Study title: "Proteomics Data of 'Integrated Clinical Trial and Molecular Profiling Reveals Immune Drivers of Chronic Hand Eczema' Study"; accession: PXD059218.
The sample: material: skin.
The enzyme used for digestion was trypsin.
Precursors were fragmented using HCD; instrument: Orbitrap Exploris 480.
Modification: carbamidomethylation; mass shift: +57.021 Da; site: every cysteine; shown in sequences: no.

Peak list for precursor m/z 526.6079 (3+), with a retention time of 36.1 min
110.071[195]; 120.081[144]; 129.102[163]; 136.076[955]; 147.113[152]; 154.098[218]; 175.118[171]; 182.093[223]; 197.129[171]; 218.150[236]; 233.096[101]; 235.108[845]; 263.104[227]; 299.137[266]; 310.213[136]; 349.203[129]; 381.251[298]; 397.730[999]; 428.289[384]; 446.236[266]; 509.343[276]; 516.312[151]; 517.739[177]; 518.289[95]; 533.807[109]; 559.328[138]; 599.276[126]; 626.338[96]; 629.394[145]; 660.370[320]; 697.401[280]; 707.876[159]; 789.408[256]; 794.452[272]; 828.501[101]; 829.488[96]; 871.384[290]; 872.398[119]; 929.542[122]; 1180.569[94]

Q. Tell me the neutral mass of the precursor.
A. 1576.802 Da; that is (m/z − 1.00728) times 3.

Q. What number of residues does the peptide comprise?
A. The peptide is 13 residues long.

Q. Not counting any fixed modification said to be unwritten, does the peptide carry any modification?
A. No, none.

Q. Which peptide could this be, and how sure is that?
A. YYANHTAQIEIVR
ID confidence: 0.99
Runners-up: none

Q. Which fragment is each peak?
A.
m/z 136.08: imm Y
m/z 299.14: a2
m/z 789.41: precursor^2
m/z 110.07: imm H
m/z 175.12: y1
m/z 707.88: y12^2
m/z 516.31: y4
m/z 629.39: y5
m/z 929.54: y8
m/z 533.81: y9^2
m/z 828.50: y7
m/z 626.34: y11^2

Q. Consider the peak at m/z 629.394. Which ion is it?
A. m/z: 629.394 | Ion: y5 | Description: the last 5 residues (IEIVR), charge 1+

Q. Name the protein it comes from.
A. Inositol 1,4,5-trisphosphate-gated calcium channel ITPR2 (ITPR2, Q14571), residues 2141 to 2153.

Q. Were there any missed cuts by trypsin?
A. Zero missed sites.